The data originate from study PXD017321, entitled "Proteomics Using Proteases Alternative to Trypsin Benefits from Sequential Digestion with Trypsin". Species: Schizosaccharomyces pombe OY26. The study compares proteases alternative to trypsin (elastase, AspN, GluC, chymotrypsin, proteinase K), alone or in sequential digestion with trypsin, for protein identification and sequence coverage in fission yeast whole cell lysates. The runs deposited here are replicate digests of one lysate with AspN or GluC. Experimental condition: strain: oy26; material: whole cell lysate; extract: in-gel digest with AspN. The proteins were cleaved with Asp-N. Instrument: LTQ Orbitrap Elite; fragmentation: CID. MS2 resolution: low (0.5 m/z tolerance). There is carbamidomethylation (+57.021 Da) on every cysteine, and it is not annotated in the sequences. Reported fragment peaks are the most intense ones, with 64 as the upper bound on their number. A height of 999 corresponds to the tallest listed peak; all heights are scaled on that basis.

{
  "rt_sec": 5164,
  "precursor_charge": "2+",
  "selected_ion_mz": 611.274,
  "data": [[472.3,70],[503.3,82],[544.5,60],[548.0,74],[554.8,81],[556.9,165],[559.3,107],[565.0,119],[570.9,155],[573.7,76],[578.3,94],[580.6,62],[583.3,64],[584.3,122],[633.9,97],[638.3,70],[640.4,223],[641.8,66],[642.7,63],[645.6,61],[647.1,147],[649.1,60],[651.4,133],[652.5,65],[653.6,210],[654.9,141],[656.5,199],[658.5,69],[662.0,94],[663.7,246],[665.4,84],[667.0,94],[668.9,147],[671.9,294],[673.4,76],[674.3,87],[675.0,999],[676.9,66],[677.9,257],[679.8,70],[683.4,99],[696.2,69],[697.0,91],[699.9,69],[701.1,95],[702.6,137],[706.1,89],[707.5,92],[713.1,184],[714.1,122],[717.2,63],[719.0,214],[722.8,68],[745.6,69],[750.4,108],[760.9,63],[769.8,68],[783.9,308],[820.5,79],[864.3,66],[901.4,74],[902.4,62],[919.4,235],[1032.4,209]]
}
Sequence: DELNSCTVLNG, 99%
Mods: only the fixed ones
Explained intensity: 13%
From protein: Cell wall protein ecm33 (ecm33, O13960)
Position in protein: 37-47
Fragment matches: 503.3 (y5); 750.4 (y7); 864.3 (y8); 472.3 (b4); 559.3 (b5); 820.5 (b7); 919.4 (b8); 1032.4 (b9); 901.4 (b8-18)